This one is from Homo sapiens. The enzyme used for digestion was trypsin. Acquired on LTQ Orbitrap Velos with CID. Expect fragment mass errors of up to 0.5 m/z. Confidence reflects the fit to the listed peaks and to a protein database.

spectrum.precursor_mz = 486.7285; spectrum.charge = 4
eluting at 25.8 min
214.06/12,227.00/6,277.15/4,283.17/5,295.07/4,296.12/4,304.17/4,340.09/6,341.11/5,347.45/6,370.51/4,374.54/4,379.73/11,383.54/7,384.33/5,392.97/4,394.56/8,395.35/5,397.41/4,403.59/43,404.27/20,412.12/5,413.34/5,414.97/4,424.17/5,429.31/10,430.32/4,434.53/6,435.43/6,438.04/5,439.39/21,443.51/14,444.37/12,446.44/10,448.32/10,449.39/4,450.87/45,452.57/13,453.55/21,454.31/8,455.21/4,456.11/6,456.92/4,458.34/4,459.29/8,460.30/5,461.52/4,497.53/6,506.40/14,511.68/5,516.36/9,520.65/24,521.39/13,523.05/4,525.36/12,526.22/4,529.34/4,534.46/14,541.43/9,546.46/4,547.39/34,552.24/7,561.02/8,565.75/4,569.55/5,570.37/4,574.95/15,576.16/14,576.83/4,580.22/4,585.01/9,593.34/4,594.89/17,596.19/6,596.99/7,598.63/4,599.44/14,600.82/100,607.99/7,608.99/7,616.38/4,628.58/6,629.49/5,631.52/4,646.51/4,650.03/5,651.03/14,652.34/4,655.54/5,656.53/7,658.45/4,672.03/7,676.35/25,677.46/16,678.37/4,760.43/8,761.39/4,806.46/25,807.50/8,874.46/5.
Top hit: GSC[Carbamidomethyl]ERDAQYAPGYDKVK
Confidence: confident, 99%
Modified residues: carbamidomethylation on C3; Monoisotopic mass: 1942.8843 Da; Cleavages seen: 7 of 16; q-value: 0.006; From protein: Complement factor B (CFB, P00751); Neutral mass: 1942.885 Da; Order not shown by the fragments: G1-S2, E4-A7, P11-G12, Y13-K17
Annotated peaks:
m/z 652.34: y5
m/z 806.46: y7
m/z 403.59: y7^2
m/z 439.39: y8^2
m/z 520.65: y9^2
m/z 585.01: y10^2
m/z 547.39: y14^3
m/z 600.82: y15^3
m/z 534.46: b9^2
m/z 525.36: b9-18^2
m/z 452.57: b8^2 or y12^3
m/z 807.50: y7 13C